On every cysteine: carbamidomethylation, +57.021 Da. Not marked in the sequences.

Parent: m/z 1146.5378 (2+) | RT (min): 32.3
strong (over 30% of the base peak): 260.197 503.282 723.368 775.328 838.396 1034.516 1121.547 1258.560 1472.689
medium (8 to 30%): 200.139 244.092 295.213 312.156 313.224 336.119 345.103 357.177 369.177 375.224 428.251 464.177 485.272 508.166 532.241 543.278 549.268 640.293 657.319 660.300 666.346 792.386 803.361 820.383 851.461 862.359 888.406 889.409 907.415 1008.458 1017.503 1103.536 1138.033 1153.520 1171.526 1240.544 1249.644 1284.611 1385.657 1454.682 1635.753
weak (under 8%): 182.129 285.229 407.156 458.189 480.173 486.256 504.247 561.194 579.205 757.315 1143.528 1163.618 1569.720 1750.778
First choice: KAIDDNYSTYSPVDGYQDLK, 99%
Calculated monoisotopic mass: 2291.0594 Da
Precursor error: +0.7 ppm
Explained intensity: 87%
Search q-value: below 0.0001
Taxon: Flavobacterium johnsoniae
Explained peaks: b2-H2O 182.129; b2 200.139; internal QD 244.092; y2 260.197; a3 285.229; b3-H2O 295.213; internal PVD 312.156; b3 313.224; internal DGY 336.119; internal DDN 345.103; internal QDL 357.177; internal PVDG 369.177; y3 375.224; internal YQD 407.156; b4 428.251; internal IDDN 458.189; internal DGYQ 464.177; internal DNYS 480.173; y4-H2O 485.272; y4-NH3 486.256; y4 503.282; internal DDNY 508.166; internal PVDGY 532.241; b5 543.278; b6-NH3 640.293; b6 657.319; internal PVDGYQ 660.300; y5 666.346; y6 723.368; a7 792.386; b7-NH3 803.361; b7 820.383; y7 838.396; b8-H2O 889.409; b8 907.415; b9 1008.458; y9 1034.516; y10-H2O 1103.536; y10 1121.547; prec-NH3++ 1138.033; a10 1143.528; b10-H2O 1153.520; b10 1171.526; b11-H2O 1240.544; b11 1258.560; y11 1284.611; y12 1385.657; b13 1454.682; y13 1472.689; b14 1569.720; y14 1635.753

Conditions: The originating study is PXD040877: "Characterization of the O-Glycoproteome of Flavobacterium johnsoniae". Species: Flavobacterium johnsoniae UW101. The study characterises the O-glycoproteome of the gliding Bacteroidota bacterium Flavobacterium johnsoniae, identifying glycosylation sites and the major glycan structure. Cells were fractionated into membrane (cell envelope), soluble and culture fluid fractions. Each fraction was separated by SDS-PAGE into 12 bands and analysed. Sample details: strain: UW101; extract: SDS-PAGE gel bands, trypsin digest. Digestion protease: trypsin. The instrument in this experiment was Orbitrap Fusion Lumos.